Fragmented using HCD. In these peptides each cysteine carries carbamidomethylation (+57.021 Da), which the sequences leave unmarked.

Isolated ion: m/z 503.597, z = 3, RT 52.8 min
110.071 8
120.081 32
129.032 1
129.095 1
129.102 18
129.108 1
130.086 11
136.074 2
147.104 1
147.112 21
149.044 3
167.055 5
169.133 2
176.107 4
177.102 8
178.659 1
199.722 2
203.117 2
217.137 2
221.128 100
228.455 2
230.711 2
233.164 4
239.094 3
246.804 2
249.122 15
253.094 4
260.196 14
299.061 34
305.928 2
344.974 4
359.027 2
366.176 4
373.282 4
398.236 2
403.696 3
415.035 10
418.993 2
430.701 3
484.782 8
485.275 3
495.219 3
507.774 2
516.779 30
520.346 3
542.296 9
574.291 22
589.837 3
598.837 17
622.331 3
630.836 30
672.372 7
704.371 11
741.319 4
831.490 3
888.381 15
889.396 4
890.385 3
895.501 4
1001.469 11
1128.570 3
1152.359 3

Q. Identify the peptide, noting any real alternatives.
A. TFLDHEM[+15.9949]VFLLK, probability 99%

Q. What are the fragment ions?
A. 221.13 = a2, 120.08 = imm(F), 516.78 = y8++, 630.84 = y10++, 574.29 = y9++, 147.11 = y1, 129.10 = y1-H2O, 598.84 = y10-CH4SO++, 249.12 = b2, 260.20 = y2, 704.37 = y11++, 130.09 = y1-NH3, 542.30 = y9-CH4SO++, 110.07 = imm(H), 484.78 = y8-CH4SO++, 672.37 = y11-CH4SO++, 373.28 = y3, 366.18 = int LDH, 253.09 = int DH, 895.50 = y7, 520.35 = y4, 622.33 = y10-NH3++, 831.49 = y7-CH4SO, 495.22 = b8++, 507.77 = y8-H2O++